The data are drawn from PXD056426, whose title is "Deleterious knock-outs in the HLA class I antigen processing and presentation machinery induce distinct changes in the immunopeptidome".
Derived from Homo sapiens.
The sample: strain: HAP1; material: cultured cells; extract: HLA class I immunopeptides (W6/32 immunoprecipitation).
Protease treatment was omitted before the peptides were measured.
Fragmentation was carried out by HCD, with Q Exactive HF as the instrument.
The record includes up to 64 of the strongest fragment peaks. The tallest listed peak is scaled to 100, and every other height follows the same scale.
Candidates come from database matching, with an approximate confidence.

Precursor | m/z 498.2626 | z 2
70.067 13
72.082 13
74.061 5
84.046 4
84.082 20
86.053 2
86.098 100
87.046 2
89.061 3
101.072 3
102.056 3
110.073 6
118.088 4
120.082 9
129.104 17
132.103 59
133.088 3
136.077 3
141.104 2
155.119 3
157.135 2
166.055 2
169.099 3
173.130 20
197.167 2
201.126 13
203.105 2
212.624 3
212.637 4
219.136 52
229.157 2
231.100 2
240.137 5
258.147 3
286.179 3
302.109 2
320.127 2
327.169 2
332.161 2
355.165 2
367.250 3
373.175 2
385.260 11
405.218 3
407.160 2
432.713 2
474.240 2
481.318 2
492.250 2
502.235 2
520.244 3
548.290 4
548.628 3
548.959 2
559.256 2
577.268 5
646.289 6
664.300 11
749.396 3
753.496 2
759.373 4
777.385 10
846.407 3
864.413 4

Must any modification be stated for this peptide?
Negative.

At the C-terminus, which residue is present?
Residue: leucine or isoleucine (L/I).

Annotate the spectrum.
132.103 [y1 +L]; 219.136 [y2 +S]; 258.147 [b2 +KE]; 405.218 [b3 +F]; 577.268 [b5 +GD]; 664.300 [b6 +S]; 777.385 [b7 +L]; 864.413 [b8 +S]; 432.713 [b8 2+]; 201.126 [y2-H2O]; 240.137 [b2-H2O]; 559.256 [b5-H2O]; 646.289 [b6-H2O]; 759.373 [b7-H2O]; 846.407 [b8-H2O]; 749.396 [a7]; 320.127 [int. FGD]; 373.175 [int. GDSL]; 407.160 [int. FGDS]; 84.046 [immonium E-H2O]; 84.082 [immonium K-NH3]; 86.098 [immonium L/I]; 102.056 [immonium E]; 120.082 [immonium F]

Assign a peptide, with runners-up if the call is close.
KEFGDSLSL
How sure: almost certain, 99%
Close rivals: none

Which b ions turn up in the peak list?
b2, b3, b5, b6, b7 and b8.